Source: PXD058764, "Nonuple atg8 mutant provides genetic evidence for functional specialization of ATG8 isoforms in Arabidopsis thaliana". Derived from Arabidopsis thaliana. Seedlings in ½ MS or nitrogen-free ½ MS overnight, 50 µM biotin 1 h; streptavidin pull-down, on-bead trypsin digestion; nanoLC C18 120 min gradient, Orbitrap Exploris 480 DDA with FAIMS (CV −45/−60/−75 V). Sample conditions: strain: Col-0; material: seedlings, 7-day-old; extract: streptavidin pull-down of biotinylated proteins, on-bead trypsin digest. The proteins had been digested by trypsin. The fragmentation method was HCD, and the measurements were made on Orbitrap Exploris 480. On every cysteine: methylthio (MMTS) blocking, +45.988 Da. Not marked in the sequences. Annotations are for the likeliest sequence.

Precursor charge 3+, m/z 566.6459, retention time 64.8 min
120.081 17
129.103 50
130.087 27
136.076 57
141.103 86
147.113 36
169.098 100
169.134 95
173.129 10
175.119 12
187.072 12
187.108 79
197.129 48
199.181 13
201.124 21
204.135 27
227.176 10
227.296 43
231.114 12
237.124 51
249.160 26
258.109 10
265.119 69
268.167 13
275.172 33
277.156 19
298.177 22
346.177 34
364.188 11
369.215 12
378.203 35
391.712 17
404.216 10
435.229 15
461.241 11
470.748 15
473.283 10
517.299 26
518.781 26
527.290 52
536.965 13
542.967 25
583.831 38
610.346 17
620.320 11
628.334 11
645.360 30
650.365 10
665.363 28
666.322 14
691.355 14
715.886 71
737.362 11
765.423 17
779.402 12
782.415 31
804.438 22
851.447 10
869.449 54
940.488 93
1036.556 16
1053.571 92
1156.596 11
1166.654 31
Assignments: y1 = 147.113, y2 = 204.135, y3 = 275.172, y4 = 404.216, y5 = 517.299, y7 = 782.415, y7++ = 391.712, y8 = 869.449, y8++ = 435.229, y9 = 940.488, y9++ = 470.748, y11 = 1166.654, y11++ = 583.831, y12++ = 665.363, y13++ = 715.886, y14++ = 765.423, y15+++ = 542.967, b2 = 169.098, b3 = 268.167, b4 = 369.215, b6 = 645.360, b10 = 1053.571, b10++ = 527.290, y1-H2O = 129.103, y1-NH3 = 130.087, y2-NH3 = 187.108, y6-NH3 = 628.334, y8-H2O = 851.447, y10-NH3 = 1036.556, y10-NH3++ = 518.781, a2 = 141.103, int PV-CO = 169.134, int VT-CO = 173.129, int PV = 197.129, int II-CO = 199.181, int VT = 201.124, int II = 227.176, int TY-CO = 237.124, int YI-CO = 249.160, int EAG = 258.109, int TY = 265.119, int YI = 277.156, int PVT = 298.177, int VTY-H2O = 346.177, int VTY = 364.188, int TYI = 378.203, int PVTY = 461.241, imm Y = 136.076
Putative IDs:
1. APVTYIIASHQLEAGK (99%)
Modified residues: none
Matched intensity: 88%
Cleavages seen: 15 of 15
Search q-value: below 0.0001
Precursor neutral mass: 1696.916 Da
Residues the ladder does not order: none